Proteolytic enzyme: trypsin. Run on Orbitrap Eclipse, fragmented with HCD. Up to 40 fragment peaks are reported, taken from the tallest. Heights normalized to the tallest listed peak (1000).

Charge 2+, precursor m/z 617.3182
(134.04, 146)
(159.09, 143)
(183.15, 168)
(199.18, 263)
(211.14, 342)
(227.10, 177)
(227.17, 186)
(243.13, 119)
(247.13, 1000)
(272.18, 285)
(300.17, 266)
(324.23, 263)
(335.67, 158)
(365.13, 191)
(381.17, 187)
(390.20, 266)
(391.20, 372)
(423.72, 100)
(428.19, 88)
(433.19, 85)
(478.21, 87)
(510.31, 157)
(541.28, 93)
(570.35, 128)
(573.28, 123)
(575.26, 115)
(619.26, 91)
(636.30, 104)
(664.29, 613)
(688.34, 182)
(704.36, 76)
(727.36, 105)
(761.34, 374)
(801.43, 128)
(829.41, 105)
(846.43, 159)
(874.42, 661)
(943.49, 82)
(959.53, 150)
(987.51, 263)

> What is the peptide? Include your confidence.
WLFGC[Carbamidomethyl]PLLLD (confidence 99%)

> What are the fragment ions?
m/z 134.04: y1
m/z 247.13: y2
m/z 570.35: y5
m/z 300.17: b2
m/z 664.29: b5
m/z 761.34: b6
m/z 874.42: b7
m/z 987.51: b8
m/z 272.18: a2
m/z 636.30: a5
m/z 846.43: a7
m/z 183.15: PL-CO internal
m/z 199.18: LL-CO internal
m/z 211.14: PL internal
m/z 227.17: LL internal
m/z 324.23: PLL internal
m/z 365.13: FGC[Carbamidomethyl] internal
m/z 428.19: GC[Carbamidomethyl]PL internal
m/z 478.21: LFGC[Carbamidomethyl] internal
m/z 159.09: imm(W)